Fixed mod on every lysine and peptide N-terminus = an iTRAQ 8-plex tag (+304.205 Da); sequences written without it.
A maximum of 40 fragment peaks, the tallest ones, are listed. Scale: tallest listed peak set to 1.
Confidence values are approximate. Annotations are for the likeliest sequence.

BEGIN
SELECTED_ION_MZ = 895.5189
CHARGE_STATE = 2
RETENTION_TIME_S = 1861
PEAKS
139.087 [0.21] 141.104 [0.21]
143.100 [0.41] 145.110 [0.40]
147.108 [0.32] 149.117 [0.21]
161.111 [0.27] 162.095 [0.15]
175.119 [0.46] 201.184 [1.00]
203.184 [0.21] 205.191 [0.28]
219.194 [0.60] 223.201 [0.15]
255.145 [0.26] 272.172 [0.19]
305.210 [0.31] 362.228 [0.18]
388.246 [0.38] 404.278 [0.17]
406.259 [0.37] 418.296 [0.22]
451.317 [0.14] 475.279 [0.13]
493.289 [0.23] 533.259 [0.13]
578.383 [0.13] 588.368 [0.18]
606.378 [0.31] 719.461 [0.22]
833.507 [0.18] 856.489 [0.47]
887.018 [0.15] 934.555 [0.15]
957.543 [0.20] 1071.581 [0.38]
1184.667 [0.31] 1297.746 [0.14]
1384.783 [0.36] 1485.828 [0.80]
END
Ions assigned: 856.489 is y8+, 175.119 is y1+, 1071.581 is y10+, 406.259 is b1+, 1384.783 is y13+, 305.210 is cleaved tag, 1184.667 is y11+, 606.378 is b3+, 255.145 is y2-NH3+, 493.289 is b2+, 719.461 is b4+, 957.543 is y9+, 272.172 is y2+, 833.507 is b5+, 588.368 is b3-H2O+, 887.018 is parent-NH3++, 934.555 is b6+, 1297.746 is y12+, 475.279 is b2-H2O+, 578.383 is a3+
Best match: TSLLNTPLLSSSPR - confident
Modifications: only the fixed ones | Chemical formula: C71[13C]7H136N21[15N]O25 | Theoretical neutral mass: 1789.0252 Da | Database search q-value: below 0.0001 | Neutral mass: 1789.023 Da | Residues whose order the peaks leave open: P7-S12

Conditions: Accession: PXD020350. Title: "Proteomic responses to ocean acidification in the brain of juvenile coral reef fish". In terms of species, the sample is from Acanthochromis polyacanthus. Conditions of this sample: material: whole brain; time: juvenile, 5 weeks old; extract: protein, tryptic peptides, SCX fractionated; mixed channels: control and elevated CO2 (short-term, long-term, inter-generational) for sensitive and tolerant parental phenotypes. Digestion: trypsin. Acquisition was done on Q Exactive HF.